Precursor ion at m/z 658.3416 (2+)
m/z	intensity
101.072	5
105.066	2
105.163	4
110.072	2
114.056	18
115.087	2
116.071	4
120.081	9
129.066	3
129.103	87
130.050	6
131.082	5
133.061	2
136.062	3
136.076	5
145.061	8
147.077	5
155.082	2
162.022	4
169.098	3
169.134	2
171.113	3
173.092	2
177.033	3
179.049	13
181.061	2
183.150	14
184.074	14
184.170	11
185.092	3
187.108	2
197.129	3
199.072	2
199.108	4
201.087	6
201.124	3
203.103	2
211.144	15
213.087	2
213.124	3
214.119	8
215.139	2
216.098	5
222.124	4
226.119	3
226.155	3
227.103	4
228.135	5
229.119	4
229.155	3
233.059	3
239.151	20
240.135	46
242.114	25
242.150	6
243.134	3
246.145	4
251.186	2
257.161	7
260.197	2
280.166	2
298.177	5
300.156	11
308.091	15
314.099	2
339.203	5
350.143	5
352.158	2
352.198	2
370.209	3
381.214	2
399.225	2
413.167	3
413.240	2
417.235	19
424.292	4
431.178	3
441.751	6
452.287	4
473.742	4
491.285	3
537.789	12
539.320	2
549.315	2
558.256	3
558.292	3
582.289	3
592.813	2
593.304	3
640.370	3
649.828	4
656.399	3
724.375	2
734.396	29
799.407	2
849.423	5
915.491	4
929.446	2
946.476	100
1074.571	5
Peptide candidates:
- (+42.01)-AQKPDGGAGLRGF, 0.99
Modified residues: acetylation on the N-terminus
Precursor mass error: +0.5 ppm
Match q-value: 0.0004
From protein: Melanoma-associated antigen D1 (Maged1, Q9QYH6)
Position in protein: 2-14
Stretches of unproven order: G6-A8, G9-F13
Interpreted peaks:
y10+	946.476
y8+	734.396
b2+	242.114
b1+	114.056
y11++	537.789
imm. F	120.081
a2+	214.119
AGL internal	242.150
y9+	849.423
y11+	1074.571
imm. Q	101.072
parent-NH3++	649.828
y10++	473.742
y12-NH3++	593.304
b3+	370.209
b5+	582.289
b3-H2O+	352.198
y5+	549.315
y10-NH3+	929.446
y12-H2O++	592.813

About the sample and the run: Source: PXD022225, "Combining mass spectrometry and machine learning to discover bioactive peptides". Source organism: Mus musculus. Take into account that no protease digestion was applied to these peptides. The technique used to fragment the peptides was HCD.